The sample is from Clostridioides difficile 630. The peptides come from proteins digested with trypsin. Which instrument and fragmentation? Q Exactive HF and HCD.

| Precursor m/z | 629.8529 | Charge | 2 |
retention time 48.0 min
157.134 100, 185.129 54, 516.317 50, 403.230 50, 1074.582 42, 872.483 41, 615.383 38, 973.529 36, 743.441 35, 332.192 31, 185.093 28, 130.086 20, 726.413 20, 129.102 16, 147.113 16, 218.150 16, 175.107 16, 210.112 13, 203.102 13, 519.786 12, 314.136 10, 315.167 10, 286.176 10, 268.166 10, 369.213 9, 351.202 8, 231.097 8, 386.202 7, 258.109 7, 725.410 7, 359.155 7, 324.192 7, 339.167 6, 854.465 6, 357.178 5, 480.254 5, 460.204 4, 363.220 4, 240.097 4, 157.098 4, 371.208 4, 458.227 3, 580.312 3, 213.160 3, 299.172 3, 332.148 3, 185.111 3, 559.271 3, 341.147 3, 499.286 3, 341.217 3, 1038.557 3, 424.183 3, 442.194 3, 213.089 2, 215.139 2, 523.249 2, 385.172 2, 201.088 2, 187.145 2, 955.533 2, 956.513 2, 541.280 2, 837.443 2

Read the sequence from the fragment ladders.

The precursor appears at m/z 629.8529 with charge 2+; its neutral mass is 1257.691 Da.

y-ion series, C-terminus onward, starting at 19.018 (water plus a proton):
y1 147.113: +128.095 = K
y2 218.150: +71.037 = A
y3 332.192: +114.042 = N
y4 403.230: +71.038 = A
y5 516.317: +113.087 = L/I
y6 615.383: +99.066 = V
y7 743.441: +128.058 = Q
y8 872.483: +129.042 = E
y9 973.529: +101.046 = T
y10 1074.582: +101.053 = T
Intact peptide (MH+) less the final y ion: 184.12 = a gap, perhaps A + L/I

From the N-terminus, the b series, with one proton (1.007) as its origin:
b2 185.129: +184.122 = a gap, perhaps A + L/I
b3 286.176: +101.047 = T

Together the steps give <184.122>TTEQVLANAK, with each open stretch written as its mass. L = Leu or Ile.

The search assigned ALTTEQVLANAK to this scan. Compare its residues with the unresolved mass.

184.122 Da is AL, whose residues add up to 184.121.
Peptide mass: 1257.693 Da (calculated).

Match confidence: 99%
Assignments:
157.134 → a2
185.129 → b2
516.317 → y5
403.230 → y4
1074.582 → y10
872.483 → y8
615.383 → y6
973.529 → y9
743.441 → y7
332.192 → y3
185.093 → int(TT-18)
130.086 → y1-17
726.413 → y7-17
129.102 → y1-18
147.113 → y1
218.150 → y2
175.107 → int(TT-28)
203.102 → int(TT)
314.136 → int(TTE-18)
315.167 → y3-17
286.176 → b3
268.166 → b3-18
369.213 → b4-18
231.097 → int(TE)
386.202 → y4-17
258.109 → int(EQ)
359.155 → int(TEQ)
339.167 → int(EQV-18)
854.465 → y8-18
357.178 → int(EQV)
460.204 → int(TTEQ)
240.097 → int(EQ-18)
458.227 → int(TEQV)
213.160 → int(VL)
299.172 → int(LAN)
332.148 → int(TTE)
341.147 → int(TEQ-18)
499.286 → y5-17
341.217 → int(QVL)
213.089 → int(TE-18)
215.139 → int(LT)
187.145 → int(LT-28)
956.513 → y9-17